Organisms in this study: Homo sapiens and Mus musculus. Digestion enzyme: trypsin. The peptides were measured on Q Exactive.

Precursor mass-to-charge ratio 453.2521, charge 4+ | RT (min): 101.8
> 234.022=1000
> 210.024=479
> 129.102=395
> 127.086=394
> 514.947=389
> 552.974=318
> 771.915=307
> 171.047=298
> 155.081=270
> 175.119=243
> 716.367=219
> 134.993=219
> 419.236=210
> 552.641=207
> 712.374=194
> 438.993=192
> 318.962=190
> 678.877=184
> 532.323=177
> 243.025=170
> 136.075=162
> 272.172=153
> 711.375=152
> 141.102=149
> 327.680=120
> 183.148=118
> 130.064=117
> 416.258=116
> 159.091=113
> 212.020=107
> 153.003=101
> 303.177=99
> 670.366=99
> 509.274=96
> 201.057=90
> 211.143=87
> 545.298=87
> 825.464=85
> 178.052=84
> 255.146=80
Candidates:
1. GPIWLRGWKGNELQR [confident, 99%]
PTMs: none; Calculated mass: 1808.9798 Da; Precursor error: -0.3 ppm; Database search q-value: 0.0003; From protein: Large ribosomal subunit protein mL51 (MRPL51, Q4U2R6); Protein's organism: Homo sapiens
Ion assignments: a2 127.086, b2 155.081, imm(W) 159.091, y1 175.119, y2 303.177, y3 416.258, y14^4 438.993, y12^3 514.947, y4 545.298, y13^3 552.641, y13^3 iso1 552.974, y11-NH3^2 670.366, y11^2 678.877, y6 716.367, y12^2 771.915